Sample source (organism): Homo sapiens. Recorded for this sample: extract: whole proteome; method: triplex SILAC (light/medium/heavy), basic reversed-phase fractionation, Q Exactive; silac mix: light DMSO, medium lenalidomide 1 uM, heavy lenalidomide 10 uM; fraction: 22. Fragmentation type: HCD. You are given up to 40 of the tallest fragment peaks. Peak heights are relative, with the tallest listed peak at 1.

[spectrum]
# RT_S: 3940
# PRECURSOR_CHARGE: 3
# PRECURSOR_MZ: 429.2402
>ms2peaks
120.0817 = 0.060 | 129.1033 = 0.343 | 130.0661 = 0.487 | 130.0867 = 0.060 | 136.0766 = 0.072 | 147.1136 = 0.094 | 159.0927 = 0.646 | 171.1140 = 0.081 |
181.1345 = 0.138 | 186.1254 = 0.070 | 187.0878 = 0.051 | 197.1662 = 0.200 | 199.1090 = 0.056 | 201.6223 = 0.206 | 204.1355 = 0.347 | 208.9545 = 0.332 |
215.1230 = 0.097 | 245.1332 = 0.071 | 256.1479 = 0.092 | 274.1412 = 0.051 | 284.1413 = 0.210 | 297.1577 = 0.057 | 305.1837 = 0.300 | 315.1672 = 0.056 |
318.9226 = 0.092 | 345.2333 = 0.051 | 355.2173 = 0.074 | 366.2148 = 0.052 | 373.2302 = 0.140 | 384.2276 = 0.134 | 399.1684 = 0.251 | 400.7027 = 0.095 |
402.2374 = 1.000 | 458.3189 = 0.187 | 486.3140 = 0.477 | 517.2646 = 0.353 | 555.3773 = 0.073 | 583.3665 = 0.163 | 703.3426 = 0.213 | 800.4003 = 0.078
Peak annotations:
- y(1)-H2O, 129.1033
- y(1)-NH3, 130.0867
- y(1), 147.1136
- immonium W, 159.0927
- int(PT-CO), 171.1140
- y(2)-H2O, 186.1254
- int(PT), 199.1090
- y(4)++, 201.6223
- y(2), 204.1355
- int(IM), 245.1332
- int(PW-CO), 256.1479
- int(PW), 284.1413
- y(3), 305.1837
- a(3), 345.2333
- b(3)-H2O, 355.2173
- b(3), 373.2302
- y(4)-H2O, 384.2276
- int(PWD), 399.1684
- y(7)++, 400.7027
- y(4), 402.2374
- a(4), 458.3189
- b(4), 486.3140
- y(5), 517.2646
- b(5), 583.3665
- y(6), 703.3426
- y(7), 800.4003
Best hit: KIMLPWDPTGK
Est. probability: 99%
Molecular formula: C60H96N14O15S
Calculated monoisotopic mass: 1284.6900 Da
Intensity explained: 76%
Cleavages seen: 8 of 10
Protein's organism: Homo sapiens